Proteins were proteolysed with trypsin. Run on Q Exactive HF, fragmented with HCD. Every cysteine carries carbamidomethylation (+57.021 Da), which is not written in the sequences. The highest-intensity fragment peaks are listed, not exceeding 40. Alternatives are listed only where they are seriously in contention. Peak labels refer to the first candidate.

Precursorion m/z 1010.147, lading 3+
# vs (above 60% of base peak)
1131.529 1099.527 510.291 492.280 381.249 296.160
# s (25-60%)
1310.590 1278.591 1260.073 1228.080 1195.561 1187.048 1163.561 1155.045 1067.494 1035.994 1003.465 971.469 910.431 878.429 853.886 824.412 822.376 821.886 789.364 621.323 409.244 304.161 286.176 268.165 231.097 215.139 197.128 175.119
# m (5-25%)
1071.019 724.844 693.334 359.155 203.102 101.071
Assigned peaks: 175.12 y1 +R, 304.16 y2 +E, 724.84 y11(2+), 789.36 y12(2+) +E, 853.89 y13(2+) +E, 910.43 y14(2+) +L, 1003.47 y15(2+) +W, 1067.49 y16(2+) +Q, 1131.53 y18(2+) +GA, 1195.56 y19(2+) +Q, 1260.07 y20(2+) +E, 1310.59 y21(2+) +T, 296.16 b3 +(pyro)-QIA, 409.24 b4 +L, 510.29 b5 +T, 824.41 b8 +EQG, 821.89 y13-64(2+), 971.47 y15-64(2+), 1099.53 y18-64(2+), 1163.56 y19-64(2+), 1187.05 y19-17(2+), 1228.08 y20-64(2+), 1278.59 y21-64(2+), 492.28 b5-18, 621.32 b6-18, 878.43 b9-17, 197.13 a2, 268.17 a3, 381.25 a4, 203.10 int(TE-28), 215.14 int(LT), 231.10 int(TE), 286.18 int(ALT), 359.16 int(TEQ), 101.07 immonium Q
Ranked matches:
- (pyro)-QIALTEQGAQWLEENREQVEM(ox)IEER [0.99]
Modified residues: cyclisation to pyroglutamate on the N-terminus and oxidation on M21
Molecular formula: C128H202N36O47S
Monoisotopic mass: 3027.4244 Da
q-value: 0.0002
Neutral mass: 3027.419 Da
Order not fixed by the main ion series: Q1-A3, N15-E23